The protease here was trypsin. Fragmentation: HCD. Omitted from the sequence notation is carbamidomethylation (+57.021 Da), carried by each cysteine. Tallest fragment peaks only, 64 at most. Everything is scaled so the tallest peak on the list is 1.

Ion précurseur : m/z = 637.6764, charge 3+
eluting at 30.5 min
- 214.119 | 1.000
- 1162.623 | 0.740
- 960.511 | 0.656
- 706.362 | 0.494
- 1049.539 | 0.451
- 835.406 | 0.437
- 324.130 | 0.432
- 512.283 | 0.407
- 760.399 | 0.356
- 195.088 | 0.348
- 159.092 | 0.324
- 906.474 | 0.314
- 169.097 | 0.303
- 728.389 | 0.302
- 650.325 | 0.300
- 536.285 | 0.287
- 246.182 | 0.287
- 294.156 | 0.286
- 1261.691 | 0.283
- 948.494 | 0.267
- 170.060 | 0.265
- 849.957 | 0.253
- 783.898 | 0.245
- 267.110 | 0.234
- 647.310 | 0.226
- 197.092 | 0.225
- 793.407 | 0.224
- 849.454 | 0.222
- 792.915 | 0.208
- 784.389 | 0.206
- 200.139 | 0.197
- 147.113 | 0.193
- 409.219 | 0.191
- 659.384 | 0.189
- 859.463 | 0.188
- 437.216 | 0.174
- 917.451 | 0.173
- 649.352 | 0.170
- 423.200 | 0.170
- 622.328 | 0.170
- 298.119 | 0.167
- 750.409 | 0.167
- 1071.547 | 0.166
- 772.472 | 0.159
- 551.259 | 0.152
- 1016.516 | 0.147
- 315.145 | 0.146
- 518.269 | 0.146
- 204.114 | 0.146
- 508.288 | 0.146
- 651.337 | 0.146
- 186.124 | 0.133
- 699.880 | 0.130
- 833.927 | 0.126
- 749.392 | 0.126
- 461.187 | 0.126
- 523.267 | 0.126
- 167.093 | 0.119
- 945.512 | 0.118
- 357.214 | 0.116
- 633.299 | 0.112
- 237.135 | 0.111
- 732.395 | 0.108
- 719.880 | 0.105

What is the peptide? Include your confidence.
1. VNLEGHVLTIEGHHEVK - near certain

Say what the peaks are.
147.113 is y1, 246.182 is y2, 512.283 is y4, 706.362 is y6, 835.406 is y7, 948.494 is y8, 1049.539 is y9, 1162.623 is y10, 1261.691 is y11, 699.880 is y12++, 728.389 is y13++, 792.915 is y14++, 849.454 is y15++, 906.474 is y16++, 214.119 is b2, 650.325 is b6, 749.392 is b7, 357.214 is y3-H2O, 719.880 is y13-NH3++, 197.092 is b2-NH3, 633.299 is b6-NH3, 945.512 is b9-H2O, 186.124 is a2, 622.328 is a6, 167.093 is internal GH-CO, 195.088 is internal GH, 237.135 is internal HV, 267.110 is internal HE, 294.156 is internal GHV, 324.130 is internal EGH, 423.200 is internal EGHV, 437.216 is internal LEGH, 461.187 is internal EGHH, 849.957 is y15++ M+1

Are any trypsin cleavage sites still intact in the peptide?
Zero missed sites.

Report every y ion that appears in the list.
y1, y2, y4, y6, y7, y8, y9, y10, y11, y12, y13, y14, y15 and y16.

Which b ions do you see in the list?
b2, b6 and b7.